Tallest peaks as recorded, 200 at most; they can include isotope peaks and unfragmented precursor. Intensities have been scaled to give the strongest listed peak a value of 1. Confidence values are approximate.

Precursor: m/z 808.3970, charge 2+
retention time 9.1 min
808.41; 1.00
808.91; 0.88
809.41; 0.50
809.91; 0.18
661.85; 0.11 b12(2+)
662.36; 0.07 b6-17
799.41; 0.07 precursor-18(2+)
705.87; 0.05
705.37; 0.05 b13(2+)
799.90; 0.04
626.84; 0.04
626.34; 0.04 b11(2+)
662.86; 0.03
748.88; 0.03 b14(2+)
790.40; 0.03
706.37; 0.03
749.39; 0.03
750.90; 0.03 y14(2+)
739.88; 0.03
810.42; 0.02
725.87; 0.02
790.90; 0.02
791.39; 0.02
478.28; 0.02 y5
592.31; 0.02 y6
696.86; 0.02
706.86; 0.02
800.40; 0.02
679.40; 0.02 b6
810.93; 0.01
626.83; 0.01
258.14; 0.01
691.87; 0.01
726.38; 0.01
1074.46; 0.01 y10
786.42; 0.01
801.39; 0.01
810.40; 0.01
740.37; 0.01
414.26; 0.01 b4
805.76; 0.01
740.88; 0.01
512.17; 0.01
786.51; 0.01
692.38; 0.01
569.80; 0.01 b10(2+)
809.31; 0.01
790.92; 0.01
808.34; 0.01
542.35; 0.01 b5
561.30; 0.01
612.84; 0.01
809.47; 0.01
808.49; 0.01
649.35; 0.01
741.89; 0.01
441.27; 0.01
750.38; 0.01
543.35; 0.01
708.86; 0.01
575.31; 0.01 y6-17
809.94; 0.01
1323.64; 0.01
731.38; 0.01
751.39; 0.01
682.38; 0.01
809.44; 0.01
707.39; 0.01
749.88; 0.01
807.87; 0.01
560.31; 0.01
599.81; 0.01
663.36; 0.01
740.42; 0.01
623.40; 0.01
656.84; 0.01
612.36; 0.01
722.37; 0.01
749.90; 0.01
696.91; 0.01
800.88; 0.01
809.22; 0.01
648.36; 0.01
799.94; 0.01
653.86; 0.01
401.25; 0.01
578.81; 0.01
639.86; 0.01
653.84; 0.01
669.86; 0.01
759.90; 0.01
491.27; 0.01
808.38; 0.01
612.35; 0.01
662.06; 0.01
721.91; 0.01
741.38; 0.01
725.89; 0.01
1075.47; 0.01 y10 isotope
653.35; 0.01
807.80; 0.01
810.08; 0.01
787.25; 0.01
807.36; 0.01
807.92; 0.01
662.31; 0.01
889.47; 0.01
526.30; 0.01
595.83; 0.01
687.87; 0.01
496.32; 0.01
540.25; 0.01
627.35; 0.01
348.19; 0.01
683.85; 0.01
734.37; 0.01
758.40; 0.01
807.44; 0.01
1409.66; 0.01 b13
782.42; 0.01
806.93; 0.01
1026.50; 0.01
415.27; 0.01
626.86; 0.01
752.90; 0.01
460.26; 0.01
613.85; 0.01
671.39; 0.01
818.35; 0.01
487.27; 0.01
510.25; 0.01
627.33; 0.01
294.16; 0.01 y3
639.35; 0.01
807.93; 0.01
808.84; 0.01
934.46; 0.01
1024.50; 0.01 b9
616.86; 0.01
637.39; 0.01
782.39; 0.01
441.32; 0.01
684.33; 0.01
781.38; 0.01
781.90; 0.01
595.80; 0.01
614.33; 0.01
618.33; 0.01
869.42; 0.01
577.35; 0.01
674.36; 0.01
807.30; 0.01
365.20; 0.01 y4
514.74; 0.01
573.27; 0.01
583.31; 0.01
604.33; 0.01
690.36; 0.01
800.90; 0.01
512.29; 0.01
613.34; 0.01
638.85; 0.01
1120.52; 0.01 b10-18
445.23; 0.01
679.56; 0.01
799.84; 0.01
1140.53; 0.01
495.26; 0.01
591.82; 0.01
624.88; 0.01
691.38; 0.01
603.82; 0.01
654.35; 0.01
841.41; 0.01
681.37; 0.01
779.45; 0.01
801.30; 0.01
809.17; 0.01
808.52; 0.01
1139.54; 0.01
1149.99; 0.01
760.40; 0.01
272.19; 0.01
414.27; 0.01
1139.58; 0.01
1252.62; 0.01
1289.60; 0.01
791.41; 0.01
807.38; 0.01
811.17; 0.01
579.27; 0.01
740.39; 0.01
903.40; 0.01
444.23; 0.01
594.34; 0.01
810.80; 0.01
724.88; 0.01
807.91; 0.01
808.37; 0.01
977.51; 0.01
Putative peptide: DGKIKHEDTNLASST (75%); alternatively DGKLKHEDTNLASST (25%)
These differ only by I and L, which have the same mass.
Precursor neutral mass: 1614.779 Da

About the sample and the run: The origin of the sample is Homo sapiens. Conditions of this sample: material: neural retina; clinical group: healthy (no visual impairment). The peptides result from digestion with chymotrypsin. Analysis was carried out on timsTOF Pro 2. Fragment m/z values are accurate only to about 0.5.